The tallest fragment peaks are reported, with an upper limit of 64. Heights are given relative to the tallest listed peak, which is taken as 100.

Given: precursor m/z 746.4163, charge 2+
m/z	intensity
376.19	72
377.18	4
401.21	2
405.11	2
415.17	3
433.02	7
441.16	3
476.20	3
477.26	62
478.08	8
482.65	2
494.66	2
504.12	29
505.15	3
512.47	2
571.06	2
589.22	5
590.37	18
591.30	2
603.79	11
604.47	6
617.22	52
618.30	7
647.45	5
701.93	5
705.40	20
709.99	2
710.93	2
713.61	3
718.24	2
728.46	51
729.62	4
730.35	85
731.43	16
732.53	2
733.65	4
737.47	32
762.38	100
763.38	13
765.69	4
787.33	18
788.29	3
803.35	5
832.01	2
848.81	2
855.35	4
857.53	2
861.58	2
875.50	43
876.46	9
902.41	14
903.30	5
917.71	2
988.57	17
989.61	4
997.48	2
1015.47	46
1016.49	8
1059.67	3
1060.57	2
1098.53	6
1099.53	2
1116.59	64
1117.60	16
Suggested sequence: GIDPFSLDALSK[TMT6plex]
Est. probability: 55%
Identified fragments: {"y(1)": 376.19, "y(4)": 647.45, "y(5)": 762.38, "y(6)": 875.50, "y(9)²⁺": 603.79, "b(6)": 617.22, "b(7)": 730.35, "b(11)": 1116.59, "y(6)-H2O": 857.53, "b(11)-H2O": 1098.53, "a(6)": 589.22, "precursor-H2O²⁺": 737.47, "y(1) 13C": 377.18, "b(6) 13C": 618.30, "b(7) 13C": 731.43, "y(5) 13C": 763.38, "y(6) 13C": 876.46, "b(11)-H2O 13C": 1099.53, "b(11) 13C": 1117.60}

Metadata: The biological source of the sample is Homo sapiens. Enzymatic digestion was performed using trypsin. Fragmentation by CID; spectra measured on Orbitrap Fusion Lumos. Low-resolution MS/MS; allow 0.5 m/z on fragment masses.